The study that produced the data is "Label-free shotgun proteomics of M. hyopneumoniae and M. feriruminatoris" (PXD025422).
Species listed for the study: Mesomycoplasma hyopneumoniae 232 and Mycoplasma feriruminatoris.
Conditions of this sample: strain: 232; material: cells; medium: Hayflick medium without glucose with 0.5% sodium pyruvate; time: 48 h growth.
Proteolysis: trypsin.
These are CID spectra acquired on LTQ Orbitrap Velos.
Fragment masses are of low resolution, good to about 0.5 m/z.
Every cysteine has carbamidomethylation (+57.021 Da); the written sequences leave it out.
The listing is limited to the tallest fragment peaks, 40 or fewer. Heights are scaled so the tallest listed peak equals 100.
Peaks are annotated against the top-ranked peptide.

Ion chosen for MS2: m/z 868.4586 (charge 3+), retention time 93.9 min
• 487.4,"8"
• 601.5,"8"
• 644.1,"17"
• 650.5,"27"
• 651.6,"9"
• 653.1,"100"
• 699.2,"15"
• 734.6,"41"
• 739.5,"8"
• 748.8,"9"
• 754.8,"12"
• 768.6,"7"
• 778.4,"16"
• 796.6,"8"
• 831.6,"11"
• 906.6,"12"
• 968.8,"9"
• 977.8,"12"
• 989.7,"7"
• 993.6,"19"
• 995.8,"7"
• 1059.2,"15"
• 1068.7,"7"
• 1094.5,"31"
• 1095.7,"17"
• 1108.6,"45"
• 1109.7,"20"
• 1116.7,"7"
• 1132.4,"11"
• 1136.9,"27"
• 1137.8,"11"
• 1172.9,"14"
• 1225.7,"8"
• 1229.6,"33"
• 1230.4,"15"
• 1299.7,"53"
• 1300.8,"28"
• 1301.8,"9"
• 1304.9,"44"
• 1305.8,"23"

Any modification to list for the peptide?
No reportable modification.

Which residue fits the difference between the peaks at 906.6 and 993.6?
Peak-to-peak difference 87.0; matches serine (S), residue mass 87.0.

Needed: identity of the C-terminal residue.
K (lysine).

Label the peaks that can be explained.
653.1 y11^2
1299.7 b11
1108.6 y9
1304.9 y11
734.6 y12^2
1229.6 b21^2
1300.8 b11 13C
1305.8 y11 13C
1109.7 y9 13C
993.6 y8
644.1 y11-H2O^2
778.4 y6
1059.2 b18^2
699.2 b12^2
1172.9 b20^2 or y20-H2O^2
906.6 y7
977.8 b17^2
831.6 b7
1132.4 y19^2
968.8 y16^2 or b17-H2O^2
748.8 b13^2
487.4 y4
739.5 b13-H2O^2
989.7 b9

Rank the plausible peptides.
#1 KLVPVMYTGFYPVDSQQYNLLK [almost certain]

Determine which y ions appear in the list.
y4, y6, y7, y8, y9, y11, y12 and y19.

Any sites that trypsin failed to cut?
Missed sites: 1, after K1.